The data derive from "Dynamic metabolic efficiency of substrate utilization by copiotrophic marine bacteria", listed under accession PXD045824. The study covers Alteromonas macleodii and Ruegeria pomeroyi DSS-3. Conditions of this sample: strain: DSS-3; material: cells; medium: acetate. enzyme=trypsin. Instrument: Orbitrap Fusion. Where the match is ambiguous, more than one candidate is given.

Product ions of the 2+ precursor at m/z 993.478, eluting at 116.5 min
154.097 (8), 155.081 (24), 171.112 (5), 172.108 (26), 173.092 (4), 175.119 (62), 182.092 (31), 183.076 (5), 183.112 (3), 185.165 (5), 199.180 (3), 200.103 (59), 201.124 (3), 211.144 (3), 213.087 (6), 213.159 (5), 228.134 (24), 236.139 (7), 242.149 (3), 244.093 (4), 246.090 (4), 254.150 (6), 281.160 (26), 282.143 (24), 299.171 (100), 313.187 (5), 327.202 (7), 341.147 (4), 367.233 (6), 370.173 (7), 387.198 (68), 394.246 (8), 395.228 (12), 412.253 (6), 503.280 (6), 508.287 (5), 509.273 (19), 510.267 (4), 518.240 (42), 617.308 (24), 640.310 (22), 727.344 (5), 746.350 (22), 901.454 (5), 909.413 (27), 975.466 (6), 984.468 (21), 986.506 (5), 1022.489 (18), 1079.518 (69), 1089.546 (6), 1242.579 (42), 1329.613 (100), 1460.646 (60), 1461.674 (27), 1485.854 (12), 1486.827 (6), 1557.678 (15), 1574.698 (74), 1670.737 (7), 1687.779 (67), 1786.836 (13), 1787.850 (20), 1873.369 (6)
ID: QAVLNMSYGLYEVMPDR (99%)
Calculated mass: 1984.9387 Da
Share of listed intensity explained: 87%
Bonds covered: 14 of 16
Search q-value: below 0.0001
Measured neutral mass: 1984.941 Da
Annotation: 171.112 internal-AV; 172.108 a2; 175.119 y1; 182.092 b2-18; 183.076 b2-17; 185.165 internal-VL-28; 200.103 b2; 213.087 internal-PD; 213.159 internal-VL; 228.134 internal-LN; 246.090 internal-NM; 281.160 b3-18; 282.143 b3-17; 299.171 b3; 327.202 internal-VLN; 370.173 y3-17; 387.198 y3; 394.246 b4-18; 395.228 b4-17; 412.253 b4; 508.287 b5-18; 509.273 b5-17; 518.240 y4; 617.308 y5; 640.310 b6-17; 727.344 b7-17; 746.350 y6; 909.413 y7; 984.468 prec-18^2+; 1022.489 y8; 1079.518 y9; 1242.579 y10; 1329.613 y11; 1460.646 y12; 1557.678 y13-17; 1574.698 y13; 1687.779 y14; 1786.836 y15; 1787.850 y15 M+1